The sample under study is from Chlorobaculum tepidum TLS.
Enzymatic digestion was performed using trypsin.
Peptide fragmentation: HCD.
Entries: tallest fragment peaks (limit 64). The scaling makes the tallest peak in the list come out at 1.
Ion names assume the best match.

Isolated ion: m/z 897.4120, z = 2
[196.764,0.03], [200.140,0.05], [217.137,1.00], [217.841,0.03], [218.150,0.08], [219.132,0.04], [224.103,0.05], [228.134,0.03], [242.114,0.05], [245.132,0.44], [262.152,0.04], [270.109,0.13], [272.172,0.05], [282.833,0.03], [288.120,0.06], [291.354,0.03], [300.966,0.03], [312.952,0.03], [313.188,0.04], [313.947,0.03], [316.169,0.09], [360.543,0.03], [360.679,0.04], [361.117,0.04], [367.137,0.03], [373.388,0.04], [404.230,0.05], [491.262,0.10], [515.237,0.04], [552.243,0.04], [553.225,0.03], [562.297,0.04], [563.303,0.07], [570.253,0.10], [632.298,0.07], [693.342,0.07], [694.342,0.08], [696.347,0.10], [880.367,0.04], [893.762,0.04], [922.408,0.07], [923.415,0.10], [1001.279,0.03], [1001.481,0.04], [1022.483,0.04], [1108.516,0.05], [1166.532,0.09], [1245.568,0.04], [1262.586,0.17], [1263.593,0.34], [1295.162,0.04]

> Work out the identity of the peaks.
y2 = 218.150, y3 = 404.230, y4 = 491.262, y5 = 562.297, y6 = 693.342, y8 = 922.408, y10 = 1108.516, y12 = 1262.586, b2 = 245.132, b3 = 316.169, y2-H2O = 200.140, y12-NH3 = 1245.568, a2 = 217.137, int(PGS-H2O) = 224.103, int(PGS) = 242.114, int(DPG) = 270.109, int(ATD) = 288.120, int(NDM) = 361.117, int(PGSVND) = 570.253

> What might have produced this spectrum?
MIATDPGSVNDMASWAK (high)

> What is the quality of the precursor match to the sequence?
Calc. m/z 897.4135, error -1.6 ppm.

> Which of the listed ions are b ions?
b2 and b3.

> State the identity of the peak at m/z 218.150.
m/z 218.150 is assigned as y2, that is, the last 2 residues (AK), charge 1+.

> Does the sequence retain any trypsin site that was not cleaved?
Zero.